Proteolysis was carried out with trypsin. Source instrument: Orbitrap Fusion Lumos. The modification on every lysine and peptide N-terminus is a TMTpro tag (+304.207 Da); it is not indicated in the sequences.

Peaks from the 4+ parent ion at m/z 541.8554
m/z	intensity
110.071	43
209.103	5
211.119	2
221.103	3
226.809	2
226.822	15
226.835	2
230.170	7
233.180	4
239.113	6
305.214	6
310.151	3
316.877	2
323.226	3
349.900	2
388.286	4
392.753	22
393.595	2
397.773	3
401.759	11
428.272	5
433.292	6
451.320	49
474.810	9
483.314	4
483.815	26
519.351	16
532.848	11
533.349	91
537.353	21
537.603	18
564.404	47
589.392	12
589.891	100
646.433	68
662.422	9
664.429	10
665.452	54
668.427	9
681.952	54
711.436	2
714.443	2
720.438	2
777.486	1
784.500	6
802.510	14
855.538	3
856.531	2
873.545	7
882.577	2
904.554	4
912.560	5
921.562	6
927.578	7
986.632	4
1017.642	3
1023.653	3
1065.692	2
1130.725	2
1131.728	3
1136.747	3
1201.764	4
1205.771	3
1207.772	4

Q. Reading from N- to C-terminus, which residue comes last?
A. The residue is lysine (K).

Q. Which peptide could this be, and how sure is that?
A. GKATVILAHTIK
Confidence: confident

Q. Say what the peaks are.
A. immonium H 110.071 | AH internal 209.103 | HT-CO internal 211.119 | HT-H2O internal 221.103 | HT internal 239.113 | cleaved tag 305.214 | AHT internal 310.151 | y4-H2O++ 392.753 | b2++ 397.773 | y4++ 401.759 | y5-H2O++ 428.272 | b3++ 433.292 | y1+ 451.320 | b4-H2O++ 474.810 | b4++ 483.815 | b5++ 533.349 | parent-H2O++++ 537.353 | parent-NH3++++ 537.603 | y2+ 564.404 | b6++ 589.891 | b7++ 646.433 | y3+ 665.452 | b8++ 681.952 | y4-H2O+ 784.500 | y4+ 802.510 | y5-H2O+ 855.538 | y5+ 873.545 | y6+ 986.632 | b5+ 1065.692

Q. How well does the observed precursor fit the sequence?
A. The mass error is 0.0 ppm, as the calculated m/z is 541.8554.

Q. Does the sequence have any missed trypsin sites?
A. 1, on the C-terminal side of K2.

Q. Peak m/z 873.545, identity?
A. For m/z 873.545, the assignment is y5+: the last 5 residues (AHTIK), charge 1+.